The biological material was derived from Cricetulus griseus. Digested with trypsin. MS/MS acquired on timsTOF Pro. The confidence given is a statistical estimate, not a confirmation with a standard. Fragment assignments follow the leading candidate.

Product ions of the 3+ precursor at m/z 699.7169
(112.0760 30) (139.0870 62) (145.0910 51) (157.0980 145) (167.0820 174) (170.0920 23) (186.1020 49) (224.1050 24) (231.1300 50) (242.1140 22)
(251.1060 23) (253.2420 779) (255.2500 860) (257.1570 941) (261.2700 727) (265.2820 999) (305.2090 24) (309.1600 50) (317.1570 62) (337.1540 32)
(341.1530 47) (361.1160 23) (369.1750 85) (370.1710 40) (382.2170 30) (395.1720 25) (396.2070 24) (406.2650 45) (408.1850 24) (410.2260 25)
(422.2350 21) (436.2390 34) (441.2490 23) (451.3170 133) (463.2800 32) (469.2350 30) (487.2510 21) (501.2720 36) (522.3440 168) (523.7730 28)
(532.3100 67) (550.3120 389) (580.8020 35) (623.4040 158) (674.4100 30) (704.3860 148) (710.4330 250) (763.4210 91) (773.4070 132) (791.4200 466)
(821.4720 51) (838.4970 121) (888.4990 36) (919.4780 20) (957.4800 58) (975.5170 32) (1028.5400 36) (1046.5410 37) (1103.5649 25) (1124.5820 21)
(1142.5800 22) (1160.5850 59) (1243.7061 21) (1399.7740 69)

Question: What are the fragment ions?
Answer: 242.1140 (internal GSP) | 370.1710 (internal PSAGG) | 406.2650 (b_1) | 451.3170 (y_1) | 463.2800 (b_2) | 532.3100 (b_3-H2O) | 550.3120 (b_3) | 623.4040 (y_3) | 704.3860 (b_5) | 710.4330 (y_4) | 763.4210 (a_6) | 773.4070 (b_6-H2O) | 791.4200 (b_6) | 821.4720 (y_5-NH3) | 838.4970 (y_5) | 957.4800 (b_8-H2O) | 975.5170 (b_8) | 1028.5400 (b_9-H2O) | 1046.5410 (b_9) | 1103.5649 (b_10) | 1142.5800 (b_11-H2O) | 1160.5850 (b_11)

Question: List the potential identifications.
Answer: [TMTpro]-TGSPGSPSAGGVQSTAK[TMTpro]
Chance of being right: 99%
Next best: none

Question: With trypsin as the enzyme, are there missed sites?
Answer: Zero missed sites.